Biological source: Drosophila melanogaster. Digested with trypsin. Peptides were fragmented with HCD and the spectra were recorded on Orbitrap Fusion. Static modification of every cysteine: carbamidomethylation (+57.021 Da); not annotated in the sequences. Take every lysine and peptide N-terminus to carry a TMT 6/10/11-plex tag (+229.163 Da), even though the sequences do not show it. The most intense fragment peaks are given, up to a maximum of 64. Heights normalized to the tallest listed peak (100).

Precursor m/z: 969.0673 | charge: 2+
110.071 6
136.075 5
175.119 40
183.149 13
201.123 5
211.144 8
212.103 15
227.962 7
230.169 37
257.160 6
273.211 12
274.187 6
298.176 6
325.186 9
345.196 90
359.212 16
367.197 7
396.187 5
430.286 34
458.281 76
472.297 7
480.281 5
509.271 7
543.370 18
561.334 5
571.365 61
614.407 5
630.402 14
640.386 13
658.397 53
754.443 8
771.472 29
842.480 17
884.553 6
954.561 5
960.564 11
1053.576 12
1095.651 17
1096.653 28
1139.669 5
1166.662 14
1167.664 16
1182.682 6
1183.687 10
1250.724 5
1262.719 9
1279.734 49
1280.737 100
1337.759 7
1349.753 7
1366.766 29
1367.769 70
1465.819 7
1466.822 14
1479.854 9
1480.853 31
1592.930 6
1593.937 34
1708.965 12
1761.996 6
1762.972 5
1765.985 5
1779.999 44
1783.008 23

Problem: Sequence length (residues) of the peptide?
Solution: Residue count: 16.

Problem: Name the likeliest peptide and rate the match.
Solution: DLLSPSPNLPISSIVR
Confidence: almost certain, 99%

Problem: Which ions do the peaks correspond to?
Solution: y1 at 175.119, internal LP-28 at 183.149, internal LS at 201.123, internal LP at 211.144, internal PN at 212.103, whole tag at 230.169, y2-17 at 257.160, y2 at 274.187, internal LSP at 298.176, internal PNL at 325.186, b1 at 345.196, internal PSPN at 396.187, a2 at 430.286, b2 at 458.281, internal PSPNL at 509.271, a3 at 543.370, y5 at 561.334, b3 at 571.365, a4 at 630.402, b4-18 at 640.386, b4 at 658.397, y7-17 at 754.443, y7 at 771.472, b6 at 842.480, y8 at 884.553, b8 at 1053.576, y10 at 1095.651, b9 at 1166.662, b9 iso1 at 1167.664, y11 at 1182.682, y12-17 at 1262.719, y12 at 1279.734, y13 at 1366.766, y14 at 1479.854, y15 at 1592.930